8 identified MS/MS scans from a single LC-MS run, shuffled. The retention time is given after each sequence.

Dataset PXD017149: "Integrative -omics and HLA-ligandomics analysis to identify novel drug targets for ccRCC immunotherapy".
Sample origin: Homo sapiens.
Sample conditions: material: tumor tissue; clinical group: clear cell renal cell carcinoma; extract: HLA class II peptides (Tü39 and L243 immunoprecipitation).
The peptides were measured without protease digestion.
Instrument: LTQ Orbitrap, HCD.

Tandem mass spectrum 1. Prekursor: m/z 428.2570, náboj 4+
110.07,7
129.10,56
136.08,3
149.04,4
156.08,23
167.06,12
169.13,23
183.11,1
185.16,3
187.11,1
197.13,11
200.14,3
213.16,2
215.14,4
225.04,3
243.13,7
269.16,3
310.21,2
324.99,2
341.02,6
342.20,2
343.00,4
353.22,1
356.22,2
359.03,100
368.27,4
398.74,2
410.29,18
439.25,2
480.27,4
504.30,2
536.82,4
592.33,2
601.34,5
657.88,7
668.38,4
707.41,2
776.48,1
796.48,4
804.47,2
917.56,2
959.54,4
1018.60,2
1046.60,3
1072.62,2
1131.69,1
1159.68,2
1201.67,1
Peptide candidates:
  AKPVIELYKSRGVLH (confidence 99%)
Assigned peaks: 110.07 = immonium H | 136.08 = immonium Y | 156.08 = y1 | 183.11 = b2-NH3 | 200.14 = b2 | 269.16 = y2 | 310.21 = PVI internal | 342.20 = VIE internal | 356.22 = IEL internal | 398.74 = y7^2+ | 439.25 = PVIE internal | 480.27 = y8^2+ | 504.30 = y13^3+ | 536.82 = y9^2+ | 592.33 = y10-H2O^2+ | 601.34 = y10^2+ | 657.88 = y11^2+ | 668.38 = y6 | 707.41 = y12^2+ | 796.48 = y7 | 959.54 = y8 | 1072.62 = y9 | 1201.67 = y10
Recorded at 37.3 min

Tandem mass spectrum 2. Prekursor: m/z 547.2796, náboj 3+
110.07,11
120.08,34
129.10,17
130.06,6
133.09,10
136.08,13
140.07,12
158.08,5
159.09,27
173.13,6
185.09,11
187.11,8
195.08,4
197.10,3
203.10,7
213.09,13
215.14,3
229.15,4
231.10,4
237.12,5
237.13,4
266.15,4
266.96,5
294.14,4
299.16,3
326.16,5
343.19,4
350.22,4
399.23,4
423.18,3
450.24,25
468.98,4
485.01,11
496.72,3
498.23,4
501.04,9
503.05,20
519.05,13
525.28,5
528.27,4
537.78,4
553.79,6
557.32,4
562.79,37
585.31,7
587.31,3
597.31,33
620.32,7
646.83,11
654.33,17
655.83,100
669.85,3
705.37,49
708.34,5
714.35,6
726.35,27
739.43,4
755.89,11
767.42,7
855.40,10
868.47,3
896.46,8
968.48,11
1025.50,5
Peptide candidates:
  ETVWRLEEFGRFA (confidence 99%)
Assigned peaks: 120.08 = immonium F | 159.09 = immonium W | 203.10 = a2 | 213.09 = b2-H2O | 231.10 = b2 | 237.12 = y2 | 299.16 = y5^2+ | 343.19 = WR internal | 399.23 = RLE internal | 450.24 = y4 | 498.23 = b4-H2O | 528.27 = RLEE internal | 553.79 = y9-H2O^2+ | 562.79 = y9^2+ | 585.31 = WRLE internal | 597.31 = y5 | 646.83 = y10-H2O^2+ | 654.33 = b5-H2O | 655.83 = y10^2+ | 705.37 = y11^2+ | 708.34 = y6-H2O | 726.35 = y6 | 755.89 = y12^2+ | 767.42 = b6-H2O | 855.40 = y7 | 896.46 = b7-H2O | 968.48 = y8 | 1025.50 = b8-H2O
Recorded at 66.9 min

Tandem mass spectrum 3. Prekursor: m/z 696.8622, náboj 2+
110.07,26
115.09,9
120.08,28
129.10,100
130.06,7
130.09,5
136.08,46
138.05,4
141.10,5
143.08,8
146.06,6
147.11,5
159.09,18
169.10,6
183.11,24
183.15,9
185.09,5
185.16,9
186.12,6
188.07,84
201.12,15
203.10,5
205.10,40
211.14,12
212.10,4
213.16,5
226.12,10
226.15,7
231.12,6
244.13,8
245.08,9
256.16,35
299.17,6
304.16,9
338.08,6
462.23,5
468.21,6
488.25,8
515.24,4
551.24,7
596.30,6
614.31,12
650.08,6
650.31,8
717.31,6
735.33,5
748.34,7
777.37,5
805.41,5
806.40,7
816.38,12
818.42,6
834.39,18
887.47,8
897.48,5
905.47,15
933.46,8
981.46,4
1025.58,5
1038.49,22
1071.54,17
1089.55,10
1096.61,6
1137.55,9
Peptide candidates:
  AAIVGYKDSPSVW (confidence 99%)
Assigned peaks: 115.09 = a2 | 136.08 = immonium Y | 143.08 = b2 | 159.09 = immonium W | 205.10 = y1 | 256.16 = b3 | 304.16 = y2 | 488.25 = y4 | 887.47 = b9-H2O | 905.47 = b9 | 981.46 = y8 | 1038.49 = y9 | 1071.54 = b11-H2O | 1089.55 = b11 | 1137.55 = y10
Recorded at 55.8 min

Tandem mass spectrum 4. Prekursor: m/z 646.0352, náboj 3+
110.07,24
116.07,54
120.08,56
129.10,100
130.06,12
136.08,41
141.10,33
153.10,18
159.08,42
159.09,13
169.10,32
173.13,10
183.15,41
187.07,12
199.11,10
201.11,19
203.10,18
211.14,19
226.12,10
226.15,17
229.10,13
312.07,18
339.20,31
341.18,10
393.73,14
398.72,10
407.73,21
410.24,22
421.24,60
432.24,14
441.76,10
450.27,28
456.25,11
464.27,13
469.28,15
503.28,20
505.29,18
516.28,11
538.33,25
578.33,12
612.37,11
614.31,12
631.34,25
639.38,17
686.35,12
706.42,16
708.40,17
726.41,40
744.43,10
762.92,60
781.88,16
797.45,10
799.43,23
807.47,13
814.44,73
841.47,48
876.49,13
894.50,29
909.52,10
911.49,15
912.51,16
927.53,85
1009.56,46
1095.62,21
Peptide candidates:
  KPKDPTFIPAPIQAKTSP (confidence 99%)
Assigned peaks: 116.07 = y1 | 120.08 = immonium F | 141.10 = PA-CO internal | 169.10 = PA internal | 183.15 = IP-CO internal | 199.11 = PT internal | 203.10 = y2 | 211.14 = IP internal | 226.15 = b2 | 339.20 = PIQ internal | 341.18 = PKD internal | 398.72 = b7-H2O^2+ | 407.73 = b7^2+ | 410.24 = APIQ internal | 421.24 = y8^2+ | 432.24 = y4 | 464.27 = b8^2+ | 469.28 = b4 | 503.28 = y5 | 505.29 = y10^2+ | 538.33 = PIQAK internal | 578.33 = PAPIQA internal | 614.31 = y6-NH3 | 631.34 = y6 | 639.38 = PIQAKT internal | 686.35 = PKDPTF internal | 708.40 = b13-H2O^2+ | 726.41 = y7-H2O | 744.43 = y7 | 814.44 = b7 | 841.47 = y8 | 894.50 = y9-H2O | 909.52 = b8-H2O | 912.51 = y9 | 927.53 = b8 | 1009.56 = y10 | 1095.62 = b10
Recorded at 44.3 min

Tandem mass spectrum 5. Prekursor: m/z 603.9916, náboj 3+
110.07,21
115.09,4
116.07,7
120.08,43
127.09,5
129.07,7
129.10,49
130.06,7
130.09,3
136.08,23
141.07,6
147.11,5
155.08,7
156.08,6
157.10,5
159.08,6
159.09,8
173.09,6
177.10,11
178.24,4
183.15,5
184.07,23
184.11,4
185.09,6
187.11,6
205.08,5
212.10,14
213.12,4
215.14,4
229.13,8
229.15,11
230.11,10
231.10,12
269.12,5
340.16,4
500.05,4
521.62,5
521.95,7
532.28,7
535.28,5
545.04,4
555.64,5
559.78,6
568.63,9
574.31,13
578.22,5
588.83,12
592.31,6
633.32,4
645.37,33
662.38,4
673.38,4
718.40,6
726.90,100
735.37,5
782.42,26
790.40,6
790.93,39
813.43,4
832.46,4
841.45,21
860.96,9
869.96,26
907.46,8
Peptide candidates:
  AGTQYLLRTANRLFGE (confidence 99%)
Assigned peaks: 120.08 = immonium F | 129.07 = b2 | 136.08 = immonium Y | 141.07 = GT-H2O internal | 155.08 = TA-H2O internal | 159.08 = GT internal | 173.09 = TA internal | 205.08 = y2 | 212.10 = b3-H2O | 230.11 = b3 | 340.16 = b4-H2O | 532.28 = y9^2+ | 588.83 = y10^2+ | 645.37 = y11^2+ | 726.90 = y12^2+ | 782.42 = y13-NH3^2+ | 790.93 = y13^2+ | 832.46 = y14-H2O^2+ | 841.45 = y14^2+ | 860.96 = y15-H2O^2+ | 869.96 = y15^2+ | 907.46 = y8
Recorded at 63.1 min

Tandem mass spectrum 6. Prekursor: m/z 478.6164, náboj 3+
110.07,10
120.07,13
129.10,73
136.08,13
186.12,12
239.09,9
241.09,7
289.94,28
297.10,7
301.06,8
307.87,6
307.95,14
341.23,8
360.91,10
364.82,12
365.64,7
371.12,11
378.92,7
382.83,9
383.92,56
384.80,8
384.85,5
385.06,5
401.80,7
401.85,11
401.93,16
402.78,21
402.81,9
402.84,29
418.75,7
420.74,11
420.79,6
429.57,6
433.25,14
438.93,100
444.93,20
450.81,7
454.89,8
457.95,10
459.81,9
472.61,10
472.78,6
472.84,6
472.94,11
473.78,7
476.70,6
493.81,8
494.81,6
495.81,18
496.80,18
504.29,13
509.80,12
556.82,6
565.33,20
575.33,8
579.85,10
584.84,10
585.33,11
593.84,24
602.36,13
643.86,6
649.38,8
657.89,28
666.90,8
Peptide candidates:
  RALYAQARAKGKT (confidence 99%)
Assigned peaks: 120.07 = y1 | 136.08 = immonium Y | 341.23 = b3 | 472.61 = precursor-H2O^3+ | 472.94 = precursor-NH3^3+ | 504.29 = b4 | 556.82 = b10-NH3^2+ | 565.33 = b10^2+ | 575.33 = b5 | 584.84 = b11-H2O^2+ | 585.33 = b11-NH3^2+ | 593.84 = b11^2+ | 649.38 = b12-NH3^2+ | 657.89 = b12^2+
Recorded at 15.9 min

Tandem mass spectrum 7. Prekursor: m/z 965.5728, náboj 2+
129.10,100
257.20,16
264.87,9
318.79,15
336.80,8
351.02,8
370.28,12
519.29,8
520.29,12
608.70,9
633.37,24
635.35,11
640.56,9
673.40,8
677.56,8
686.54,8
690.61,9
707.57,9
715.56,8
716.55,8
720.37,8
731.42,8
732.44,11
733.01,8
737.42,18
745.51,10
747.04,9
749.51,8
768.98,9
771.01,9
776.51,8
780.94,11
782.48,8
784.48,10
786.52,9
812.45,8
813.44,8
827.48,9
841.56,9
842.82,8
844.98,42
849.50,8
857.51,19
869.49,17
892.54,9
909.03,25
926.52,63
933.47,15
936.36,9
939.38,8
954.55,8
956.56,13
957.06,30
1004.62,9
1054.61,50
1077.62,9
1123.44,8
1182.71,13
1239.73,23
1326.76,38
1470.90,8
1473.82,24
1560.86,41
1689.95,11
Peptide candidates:
  IKKSFSGKKGHVLFRPT (confidence 99%)
Assigned peaks: 257.20 = KK internal | 370.28 = b3 | 519.29 = y9-NH3^2+ | 520.29 = y4 | 633.37 = y5 | 673.40 = b6-H2O | 732.44 = y6 | 737.42 = y13^2+ | 780.94 = y14^2+ | 844.98 = y15^2+ | 857.51 = b15^2+ | 869.49 = y7 | 909.03 = y16^2+ | 926.52 = y8 | 956.56 = precursor-H2O^2+ | 957.06 = precursor-NH3^2+ | 1004.62 = b9 | 1054.61 = y9 | 1182.71 = y10 | 1239.73 = y11 | 1326.76 = y12 | 1473.82 = y13 | 1560.86 = y14
Recorded at 21.4 min

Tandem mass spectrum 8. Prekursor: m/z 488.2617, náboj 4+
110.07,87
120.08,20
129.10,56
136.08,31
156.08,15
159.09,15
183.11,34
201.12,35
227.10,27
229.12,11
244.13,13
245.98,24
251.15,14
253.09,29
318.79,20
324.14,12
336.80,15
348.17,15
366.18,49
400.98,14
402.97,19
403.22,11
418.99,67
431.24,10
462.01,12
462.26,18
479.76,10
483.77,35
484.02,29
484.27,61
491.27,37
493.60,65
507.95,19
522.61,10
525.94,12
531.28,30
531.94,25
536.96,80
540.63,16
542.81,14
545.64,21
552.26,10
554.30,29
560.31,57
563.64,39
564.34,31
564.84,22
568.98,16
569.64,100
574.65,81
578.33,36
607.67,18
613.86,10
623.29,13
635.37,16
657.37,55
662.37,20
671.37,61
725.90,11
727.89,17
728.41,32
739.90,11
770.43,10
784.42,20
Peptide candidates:
  LDHWALTQRTARAVSPQ (confidence 99%)
Assigned peaks: 110.07 = immonium H | 159.09 = immonium W | 201.12 = a2 | 227.10 = y2-NH3 | 229.12 = b2 | 244.13 = y2 | 348.17 = b3-H2O | 366.18 = b3 | 484.27 = y9-H2O^2+ | 540.63 = b14^3+ | 552.26 = b4 | 569.64 = b15^3+ | 623.29 = b5 | 728.41 = y7 | 784.42 = y14-NH3^2+
Recorded at 40.0 min